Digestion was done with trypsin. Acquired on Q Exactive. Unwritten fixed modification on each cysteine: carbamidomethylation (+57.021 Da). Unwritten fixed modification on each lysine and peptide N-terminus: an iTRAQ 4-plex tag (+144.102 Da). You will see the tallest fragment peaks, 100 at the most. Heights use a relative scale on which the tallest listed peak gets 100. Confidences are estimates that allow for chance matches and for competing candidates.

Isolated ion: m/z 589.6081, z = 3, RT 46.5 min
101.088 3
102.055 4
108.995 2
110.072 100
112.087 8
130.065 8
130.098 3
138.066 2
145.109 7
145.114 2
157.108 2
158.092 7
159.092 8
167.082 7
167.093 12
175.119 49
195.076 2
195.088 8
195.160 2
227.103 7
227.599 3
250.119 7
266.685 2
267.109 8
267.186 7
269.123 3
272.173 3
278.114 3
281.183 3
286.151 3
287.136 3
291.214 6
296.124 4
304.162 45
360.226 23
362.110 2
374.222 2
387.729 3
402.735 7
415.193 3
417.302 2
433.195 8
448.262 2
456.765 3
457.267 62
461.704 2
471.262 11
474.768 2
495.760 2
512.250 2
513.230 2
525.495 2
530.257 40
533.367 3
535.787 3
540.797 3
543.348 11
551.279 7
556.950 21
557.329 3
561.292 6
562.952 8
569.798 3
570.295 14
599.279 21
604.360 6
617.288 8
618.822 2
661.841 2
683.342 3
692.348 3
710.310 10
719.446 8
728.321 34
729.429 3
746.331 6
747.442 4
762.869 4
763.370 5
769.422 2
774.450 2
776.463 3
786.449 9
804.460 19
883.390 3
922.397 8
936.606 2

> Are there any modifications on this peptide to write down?
Yes, specifically phosphorylation on S8.

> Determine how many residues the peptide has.
Residue count: 12.

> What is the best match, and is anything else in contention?
KGSWGHES(ph)PEER 0.99

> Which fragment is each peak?
imm(E) = 102.055, imm(H) = 110.072, imm(R-NH3) = 112.087, cleaved tag = 145.109, y1-H2O = 157.108, y1-NH3 = 158.092, imm(W) = 159.092, internal GH-CO = 167.093, y1 = 175.119, internal GH = 195.088, internal PE = 227.103, internal HE = 267.109, b3-H2O++ = 272.173, b3++ = 281.183, y2-H2O = 286.151, y2-NH3 = 287.136, y2 = 304.162, b4++ = 374.222, b5++ = 402.735, y3-H2O = 415.193, b1 = 417.302, y7-H3PO4++ = 433.195, y8-H3PO4++ = 461.704, b6++ = 471.262, y4-H2O = 512.250, y4-NH3 = 513.230, y4 = 530.257, a3 = 533.367, b7++ = 535.787, b3-H2O = 543.348, precursor-H3PO4+++ = 556.950, b8-H3PO4++ = 570.295, y5-H3PO4 = 599.279, b9-H3PO4++ = 618.822, b10-H3PO4++ = 683.342, a4 = 719.446, y6-H3PO4 = 728.321, b4-H2O = 729.429, b4 = 747.442, a5 = 776.463, b5-H2O = 786.449, b5 = 804.460, y8-H3PO4 = 922.397